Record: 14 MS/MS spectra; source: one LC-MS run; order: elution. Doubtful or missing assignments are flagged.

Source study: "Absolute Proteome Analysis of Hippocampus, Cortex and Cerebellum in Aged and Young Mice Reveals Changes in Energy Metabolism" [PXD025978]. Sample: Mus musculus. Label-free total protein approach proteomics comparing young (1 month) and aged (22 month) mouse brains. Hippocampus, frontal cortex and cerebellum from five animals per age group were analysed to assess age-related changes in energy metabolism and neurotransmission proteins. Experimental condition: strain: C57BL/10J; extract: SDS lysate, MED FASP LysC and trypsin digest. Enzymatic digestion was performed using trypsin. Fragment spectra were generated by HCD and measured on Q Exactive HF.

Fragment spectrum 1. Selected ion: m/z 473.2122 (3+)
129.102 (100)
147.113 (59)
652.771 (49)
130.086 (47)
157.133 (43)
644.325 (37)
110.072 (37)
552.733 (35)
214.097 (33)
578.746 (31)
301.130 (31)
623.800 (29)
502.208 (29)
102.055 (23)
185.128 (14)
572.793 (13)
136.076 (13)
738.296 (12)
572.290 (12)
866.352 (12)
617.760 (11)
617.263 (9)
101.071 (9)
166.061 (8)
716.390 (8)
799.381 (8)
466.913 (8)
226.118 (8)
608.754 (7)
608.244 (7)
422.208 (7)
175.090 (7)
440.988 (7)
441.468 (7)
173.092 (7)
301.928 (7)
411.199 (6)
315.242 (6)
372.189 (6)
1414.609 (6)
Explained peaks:
y1 147.113
y6 738.296
y7 866.352
y8++ 502.208
y9++ 552.733
y11++ 652.771
b2 185.128
y1-H2O 129.102
y1-NH3 130.086
y10-H2O++ 608.244
a2 157.133
Q immonium 101.071
E immonium 102.055
H immonium 110.072
Rank 1: LAETHQQECCQK 99%

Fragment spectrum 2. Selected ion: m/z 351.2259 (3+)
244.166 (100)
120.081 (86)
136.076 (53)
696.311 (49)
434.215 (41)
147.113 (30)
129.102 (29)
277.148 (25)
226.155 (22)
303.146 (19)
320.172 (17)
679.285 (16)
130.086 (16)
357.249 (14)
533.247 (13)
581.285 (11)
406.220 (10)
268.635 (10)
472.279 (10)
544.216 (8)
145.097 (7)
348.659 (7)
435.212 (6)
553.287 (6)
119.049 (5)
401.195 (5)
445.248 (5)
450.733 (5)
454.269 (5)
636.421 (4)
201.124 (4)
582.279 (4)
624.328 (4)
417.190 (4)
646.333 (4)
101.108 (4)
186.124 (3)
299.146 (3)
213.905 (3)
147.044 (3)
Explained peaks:
y1 147.113
y2 244.166
y3 357.249
y1-H2O 129.102
y1-NH3 130.086
y2-H2O 226.155
a2 145.097
K immonium 101.108
Rank 1: TALGPRVLPK 90%

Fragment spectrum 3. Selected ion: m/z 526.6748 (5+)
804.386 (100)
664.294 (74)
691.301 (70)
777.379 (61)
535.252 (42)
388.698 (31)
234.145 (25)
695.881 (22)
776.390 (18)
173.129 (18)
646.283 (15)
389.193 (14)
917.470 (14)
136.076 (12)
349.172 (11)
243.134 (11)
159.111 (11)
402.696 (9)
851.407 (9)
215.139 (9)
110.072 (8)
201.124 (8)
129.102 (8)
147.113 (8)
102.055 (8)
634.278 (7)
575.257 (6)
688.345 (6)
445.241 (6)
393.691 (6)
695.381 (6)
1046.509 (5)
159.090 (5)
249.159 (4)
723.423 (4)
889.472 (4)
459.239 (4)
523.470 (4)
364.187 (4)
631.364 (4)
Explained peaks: no ion series assigned
Rank 1: no reliable match

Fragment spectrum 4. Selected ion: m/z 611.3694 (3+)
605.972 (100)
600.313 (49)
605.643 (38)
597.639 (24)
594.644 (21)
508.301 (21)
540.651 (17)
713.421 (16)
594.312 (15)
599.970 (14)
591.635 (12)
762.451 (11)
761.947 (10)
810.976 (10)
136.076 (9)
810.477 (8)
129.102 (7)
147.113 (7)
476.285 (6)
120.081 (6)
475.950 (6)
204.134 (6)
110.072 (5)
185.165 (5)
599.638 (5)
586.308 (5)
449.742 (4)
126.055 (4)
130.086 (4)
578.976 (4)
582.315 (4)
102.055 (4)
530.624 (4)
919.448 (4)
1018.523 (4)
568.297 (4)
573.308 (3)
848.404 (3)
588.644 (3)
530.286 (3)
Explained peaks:
y1 147.113
y13++ 713.421
y14++ 761.947
y14+++ 508.301
y15++ 810.477
y15+++ 540.651
y1-H2O 129.102
y1-NH3 130.086
a2 185.165
Y immonium 136.076
y14++ M+1 762.451
y15++ M+1 810.976
Rank 1: VLPPPAGYVPIRTPARK 90%

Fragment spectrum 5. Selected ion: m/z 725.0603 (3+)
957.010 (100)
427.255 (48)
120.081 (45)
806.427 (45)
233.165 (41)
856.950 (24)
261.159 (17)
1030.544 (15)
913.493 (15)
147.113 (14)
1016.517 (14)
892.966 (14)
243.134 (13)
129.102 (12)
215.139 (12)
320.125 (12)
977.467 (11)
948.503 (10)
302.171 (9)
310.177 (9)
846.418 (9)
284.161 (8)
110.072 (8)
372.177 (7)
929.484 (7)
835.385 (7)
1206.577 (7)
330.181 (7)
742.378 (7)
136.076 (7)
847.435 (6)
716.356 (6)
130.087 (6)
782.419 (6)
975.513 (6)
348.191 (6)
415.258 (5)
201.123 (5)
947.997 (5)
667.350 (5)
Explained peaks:
y1 147.113
y13++ 806.427
y14++ 856.950
y15++ 913.493
y16++ 957.010
y17++ 1030.544
b2 261.159
b3 348.191
b15++ 892.966
y1-H2O 129.102
y1-NH3 130.087
y16-H2O++ 947.997
y16-NH3++ 948.503
b3-H2O 330.181
a2 233.165
int. SL 201.123
int. LT 215.139
int. LE 243.134
int. SLT-H2O 284.161
int. SLT 302.171
F immonium 120.081
Rank 1: LFSLTPAEVEQRREQLEK 90%

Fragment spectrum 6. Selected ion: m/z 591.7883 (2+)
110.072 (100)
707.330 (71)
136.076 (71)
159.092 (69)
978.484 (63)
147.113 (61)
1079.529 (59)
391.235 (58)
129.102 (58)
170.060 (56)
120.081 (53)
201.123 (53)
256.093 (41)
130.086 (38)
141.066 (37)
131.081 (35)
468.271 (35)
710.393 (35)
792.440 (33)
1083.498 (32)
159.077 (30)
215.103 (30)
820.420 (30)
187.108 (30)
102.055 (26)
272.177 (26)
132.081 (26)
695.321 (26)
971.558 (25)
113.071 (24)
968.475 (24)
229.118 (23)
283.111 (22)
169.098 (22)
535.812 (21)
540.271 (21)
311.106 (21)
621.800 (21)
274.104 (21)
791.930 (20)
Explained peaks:
y1 147.113
y3 391.235
y6 710.393
y8 968.475
y9 1083.498
b2 215.103
y1-H2O 129.102
y1-NH3 130.086
a2 187.108
E immonium 102.055
F immonium 120.081
Rank 1: VDEEFATPFK 99%
Likely interfering peptide: GTDIM(+15.99)YTGTLDCWRK, charge 3, m/z 592.61; its peaks: b2 159.077, b3 274.104, y5 707.330, y6 820.420, y8 978.484, y9 1079.529

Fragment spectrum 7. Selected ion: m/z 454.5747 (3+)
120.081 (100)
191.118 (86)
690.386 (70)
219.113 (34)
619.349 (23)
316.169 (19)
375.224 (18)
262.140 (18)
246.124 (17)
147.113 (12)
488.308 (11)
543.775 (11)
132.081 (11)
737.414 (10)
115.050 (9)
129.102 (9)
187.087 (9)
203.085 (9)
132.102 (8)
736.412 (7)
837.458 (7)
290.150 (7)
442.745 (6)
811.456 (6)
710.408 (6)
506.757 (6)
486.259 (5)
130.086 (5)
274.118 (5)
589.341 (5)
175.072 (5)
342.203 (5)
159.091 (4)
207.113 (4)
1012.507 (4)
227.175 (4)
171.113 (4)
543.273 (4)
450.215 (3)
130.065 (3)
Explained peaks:
y1 132.102
b8++ 450.215
b9 1012.507
b9++ 506.757
F immonium 120.081
Rank 1: KPERSDDALFAL 90%
Likely interfering peptide: AFAMIIDK, charge 2, m/z 454.75; its peaks: y1 147.113, b2 219.113, y2 262.140, b3 290.150, y3 375.224, y4 488.308, y5 619.349, y6 690.386, y7 837.458

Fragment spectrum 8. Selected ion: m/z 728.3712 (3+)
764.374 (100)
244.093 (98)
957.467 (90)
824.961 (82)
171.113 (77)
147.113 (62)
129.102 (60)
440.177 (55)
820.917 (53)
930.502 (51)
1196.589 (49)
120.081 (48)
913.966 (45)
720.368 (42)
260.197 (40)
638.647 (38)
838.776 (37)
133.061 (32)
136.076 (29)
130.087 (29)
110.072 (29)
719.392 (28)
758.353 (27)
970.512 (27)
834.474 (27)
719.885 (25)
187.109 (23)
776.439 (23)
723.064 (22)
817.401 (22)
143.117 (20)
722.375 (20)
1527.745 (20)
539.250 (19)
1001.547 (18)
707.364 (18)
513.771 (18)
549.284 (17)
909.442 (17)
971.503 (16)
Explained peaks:
y1 147.113
y13 1527.745
y13++ 764.374
y14++ 820.917
y16++ 913.966
y17++ 970.512
b2 244.093
y1-H2O 129.102
y1-NH3 130.087
Rank 1: DQISVLPNEQDLAREEAQK 90%

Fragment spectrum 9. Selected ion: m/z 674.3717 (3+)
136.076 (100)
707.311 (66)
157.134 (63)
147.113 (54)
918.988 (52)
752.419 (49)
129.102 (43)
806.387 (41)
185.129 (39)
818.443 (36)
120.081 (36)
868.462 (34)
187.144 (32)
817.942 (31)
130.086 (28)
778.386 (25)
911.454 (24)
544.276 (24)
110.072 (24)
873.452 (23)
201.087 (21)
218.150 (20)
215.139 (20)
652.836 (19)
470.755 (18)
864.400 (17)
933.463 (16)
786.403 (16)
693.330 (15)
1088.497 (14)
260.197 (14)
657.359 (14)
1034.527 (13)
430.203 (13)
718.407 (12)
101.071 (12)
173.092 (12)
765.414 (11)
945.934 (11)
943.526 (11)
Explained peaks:
y1 147.113
y2 218.150
y7 718.407
y9 943.526
y14++ 752.419
y15++ 817.942
y16++ 868.462
y17++ 918.988
b2 185.129
y1-H2O 129.102
y1-NH3 130.086
a2 157.134
Q immonium 101.071
F immonium 120.081
y15++ M+1 818.443
Rank 1: ALTTMGFRLSPQTVNSVAK 90%

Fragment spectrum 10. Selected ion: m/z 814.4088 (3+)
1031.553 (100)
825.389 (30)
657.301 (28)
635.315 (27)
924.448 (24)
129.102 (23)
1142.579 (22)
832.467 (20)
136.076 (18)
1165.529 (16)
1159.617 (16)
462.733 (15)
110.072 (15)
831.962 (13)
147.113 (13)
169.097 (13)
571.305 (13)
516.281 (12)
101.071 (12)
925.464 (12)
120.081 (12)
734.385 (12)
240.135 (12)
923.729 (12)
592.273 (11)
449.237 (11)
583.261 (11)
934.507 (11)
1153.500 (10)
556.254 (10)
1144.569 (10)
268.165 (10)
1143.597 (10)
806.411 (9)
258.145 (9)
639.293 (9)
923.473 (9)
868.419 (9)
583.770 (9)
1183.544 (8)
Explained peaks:
y1 147.113
y4 449.237
y5 635.315
y6 734.385
y8 934.507
y9 1031.553
y9++ 516.281
y10 1159.617
b5 556.254
b6 657.301
b8 825.389
b9++ 462.733
b12 1183.544
b12++ 592.273
y1-H2O 129.102
y2-NH3 258.145
y10-NH3 1142.579
y10-H2O++ 571.305
b6-H2O 639.293
b12-H2O 1165.529
int. PA 169.097
int. PAV 268.165
Q immonium 101.071
H immonium 110.072
F immonium 120.081
Rank 1: AEHFATPAVGDSVQPSLVWSSQK 99%

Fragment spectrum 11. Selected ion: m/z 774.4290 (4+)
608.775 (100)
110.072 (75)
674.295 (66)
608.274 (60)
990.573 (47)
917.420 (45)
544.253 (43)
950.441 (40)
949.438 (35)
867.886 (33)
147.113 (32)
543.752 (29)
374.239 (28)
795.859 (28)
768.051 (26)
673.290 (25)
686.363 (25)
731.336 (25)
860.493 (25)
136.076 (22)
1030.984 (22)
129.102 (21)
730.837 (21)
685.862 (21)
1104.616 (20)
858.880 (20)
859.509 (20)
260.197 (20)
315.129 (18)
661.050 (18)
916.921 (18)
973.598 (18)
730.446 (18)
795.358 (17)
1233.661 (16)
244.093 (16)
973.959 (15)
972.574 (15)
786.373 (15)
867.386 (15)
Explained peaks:
y1 147.113
y3 374.239
y18++ 990.573
y1-H2O 129.102
b4-H2O 315.129
Rank 1: ASSSILINEAEPTTNIQIRLADGGRLVQK 60%
Likely interfering peptide: TREGNDLYHEMIESGVINLK, charge 3, m/z 773.39; its peaks: y2 260.197, b6 673.290, y7 730.446, b7 786.373, b8 949.438, y9 972.574

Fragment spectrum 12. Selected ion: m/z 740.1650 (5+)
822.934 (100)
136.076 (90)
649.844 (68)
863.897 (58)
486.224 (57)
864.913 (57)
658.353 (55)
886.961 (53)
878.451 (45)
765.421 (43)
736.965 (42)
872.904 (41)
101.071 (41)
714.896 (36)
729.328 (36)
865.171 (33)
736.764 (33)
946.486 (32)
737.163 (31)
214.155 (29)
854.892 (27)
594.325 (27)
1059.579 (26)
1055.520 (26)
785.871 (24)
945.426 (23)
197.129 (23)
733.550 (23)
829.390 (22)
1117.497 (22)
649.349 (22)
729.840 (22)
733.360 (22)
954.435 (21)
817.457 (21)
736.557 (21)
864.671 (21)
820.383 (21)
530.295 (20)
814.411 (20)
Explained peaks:
y7 817.457
y9 1059.579
y9++ 530.295
y10++ 594.325
y11++ 658.353
y12++ 714.896
y13++ 765.421
y14++ 822.934
y15++ 886.961
y18++ 1055.520
y11-H2O++ 649.349
y11-NH3++ 649.844
y14-NH3++ 814.411
y15-NH3++ 878.451
b12-NH3++ 729.328
b13-NH3++ 785.871
b14-NH3++ 829.390
b15-NH3++ 872.904
a1 101.071
a2 214.155
precursor-H2O^5 736.557
precursor-NH3^5 736.764
int. LENE 486.224
Y immonium 136.076
precursor-NH3^5 M+1 736.965
precursor-NH3^5 M+2 737.163
Rank 1: QLSDIEERHNHDLSSYQDTIQQLENELRGTK 90%

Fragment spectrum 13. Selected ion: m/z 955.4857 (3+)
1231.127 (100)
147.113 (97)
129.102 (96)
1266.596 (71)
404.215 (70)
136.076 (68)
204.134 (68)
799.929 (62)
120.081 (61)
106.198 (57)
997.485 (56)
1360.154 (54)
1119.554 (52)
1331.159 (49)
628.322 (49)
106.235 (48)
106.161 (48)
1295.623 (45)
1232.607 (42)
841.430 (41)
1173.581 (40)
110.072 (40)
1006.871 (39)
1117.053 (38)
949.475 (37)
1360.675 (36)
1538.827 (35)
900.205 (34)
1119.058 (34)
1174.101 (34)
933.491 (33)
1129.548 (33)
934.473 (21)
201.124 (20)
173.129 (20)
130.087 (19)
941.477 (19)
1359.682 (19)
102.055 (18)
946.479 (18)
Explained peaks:
y1 147.113
y2 204.134
y4 404.215
y15++ 799.929
y18++ 934.473
y22++ 1119.058
b5 628.322
b9 997.485
b12 1266.596
b21++ 1117.053
b22++ 1173.581
b23++ 1231.127
b24++ 1295.623
b25++ 1331.159
b26++ 1359.682
y1-H2O 129.102
y1-NH3 130.087
precursor-H2O+++ 949.475
E immonium 102.055
y22++ M+1 1119.554
Rank 1: GWLRDPNASPGDAGEQAIRQILDEAGK 90%

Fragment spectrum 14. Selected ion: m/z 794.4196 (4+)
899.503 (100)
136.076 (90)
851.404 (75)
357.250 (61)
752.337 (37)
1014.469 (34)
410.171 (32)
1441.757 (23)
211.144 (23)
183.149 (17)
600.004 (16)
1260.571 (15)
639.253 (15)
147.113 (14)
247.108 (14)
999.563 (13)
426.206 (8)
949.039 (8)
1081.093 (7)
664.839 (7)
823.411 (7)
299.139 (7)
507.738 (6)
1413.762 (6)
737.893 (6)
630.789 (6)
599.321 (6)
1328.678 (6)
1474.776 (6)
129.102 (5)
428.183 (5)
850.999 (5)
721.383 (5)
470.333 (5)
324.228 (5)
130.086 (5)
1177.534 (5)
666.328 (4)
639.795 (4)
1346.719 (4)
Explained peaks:
y1 147.113
y3 357.250
y4 470.333
y11 1346.719
y12 1474.776
y12++ 737.893
y15++ 899.503
y15+++ 600.004
y16++ 949.039
y17++ 999.563
y18++ 1081.093
b5 639.253
b6 752.337
b7 851.404
b7++ 426.206
b8 1014.469
b8++ 507.738
b9 1177.534
b10++ 639.795
y1-H2O 129.102
y1-NH3 130.086
b10-H2O 1260.571
b10-H2O++ 630.789
a7 823.411
int. PL-CO 183.149
int. PL 211.144
int. PLI 324.228
int. YYT-H2O 410.171
int. YYT 428.183
Y immonium 136.076
Rank 1: HGWEELVYYTVPLIQEMESRIMIPLK 90%